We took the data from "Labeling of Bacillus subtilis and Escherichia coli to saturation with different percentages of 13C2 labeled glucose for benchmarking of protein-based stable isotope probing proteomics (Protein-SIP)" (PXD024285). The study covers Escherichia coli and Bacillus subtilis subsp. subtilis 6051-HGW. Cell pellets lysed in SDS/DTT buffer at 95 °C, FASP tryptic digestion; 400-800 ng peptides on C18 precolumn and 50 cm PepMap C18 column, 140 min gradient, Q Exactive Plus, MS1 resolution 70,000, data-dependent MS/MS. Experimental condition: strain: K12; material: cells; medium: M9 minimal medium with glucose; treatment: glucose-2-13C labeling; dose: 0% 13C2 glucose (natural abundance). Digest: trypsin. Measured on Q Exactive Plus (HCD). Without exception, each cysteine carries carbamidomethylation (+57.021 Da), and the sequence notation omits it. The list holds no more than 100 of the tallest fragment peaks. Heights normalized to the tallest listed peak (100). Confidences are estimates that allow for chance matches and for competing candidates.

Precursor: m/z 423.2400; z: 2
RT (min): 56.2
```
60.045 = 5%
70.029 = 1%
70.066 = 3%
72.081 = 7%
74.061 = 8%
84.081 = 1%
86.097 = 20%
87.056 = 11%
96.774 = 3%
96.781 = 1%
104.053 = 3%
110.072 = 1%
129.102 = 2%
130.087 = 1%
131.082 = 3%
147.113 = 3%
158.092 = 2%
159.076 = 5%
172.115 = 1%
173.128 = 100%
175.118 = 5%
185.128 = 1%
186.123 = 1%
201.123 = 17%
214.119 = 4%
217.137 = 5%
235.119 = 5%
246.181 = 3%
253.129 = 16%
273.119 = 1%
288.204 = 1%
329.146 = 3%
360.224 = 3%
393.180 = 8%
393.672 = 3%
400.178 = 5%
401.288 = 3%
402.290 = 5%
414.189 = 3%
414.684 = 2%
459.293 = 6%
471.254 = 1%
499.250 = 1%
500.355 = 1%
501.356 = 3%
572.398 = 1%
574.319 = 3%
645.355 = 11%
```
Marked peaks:
147.11,y1
246.18,y2
360.22,y3
459.29,y4
574.32,y5
645.36,y6
201.12,b2
129.10,y1-18
130.09,y1-17
60.05,a1
173.13,a2
185.13,int LA
186.12,int VN-28
214.12,int VN
329.15,int DVN
72.08,imm(V)
84.08,imm(K-17)
86.10,imm(L/I)
87.06,imm(N)
Leading candidate: SLADVNVK
Probability: 99%
Molecular formula: C36H64N10O13; Theoretical neutral mass: 844.4654 Da; Precursor mass error: +0.0 ppm; Bonds covered: 6 of 7; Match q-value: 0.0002; From protein: Bifunctional protein HldE (hldE, Q7AAQ7); Residues: 85-92; Measured neutral mass: 844.465 Da; Residues the ladder does not order: S1-L2